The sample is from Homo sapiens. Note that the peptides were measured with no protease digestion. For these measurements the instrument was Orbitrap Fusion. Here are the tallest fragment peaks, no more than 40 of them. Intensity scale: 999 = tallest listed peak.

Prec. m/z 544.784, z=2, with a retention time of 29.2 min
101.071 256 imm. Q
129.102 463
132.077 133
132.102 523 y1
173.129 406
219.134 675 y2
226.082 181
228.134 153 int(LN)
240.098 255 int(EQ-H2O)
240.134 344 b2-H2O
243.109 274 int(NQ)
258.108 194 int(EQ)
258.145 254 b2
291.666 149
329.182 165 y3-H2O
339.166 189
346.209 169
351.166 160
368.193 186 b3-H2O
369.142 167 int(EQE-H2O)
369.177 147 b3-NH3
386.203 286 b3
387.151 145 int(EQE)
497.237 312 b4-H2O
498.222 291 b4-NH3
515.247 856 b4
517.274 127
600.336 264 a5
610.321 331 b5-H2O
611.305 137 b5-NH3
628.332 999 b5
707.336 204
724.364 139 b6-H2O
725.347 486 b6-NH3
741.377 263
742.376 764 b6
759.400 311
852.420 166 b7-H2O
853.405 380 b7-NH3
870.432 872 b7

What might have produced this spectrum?
KEQELNQSI
Estimated confidence: very high
Lower-ranked matches: n/a

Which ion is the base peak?
mz=628.332; ion=b5; description=the first 5 residues (KEQEL), charge 1+

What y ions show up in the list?
y1 and y2.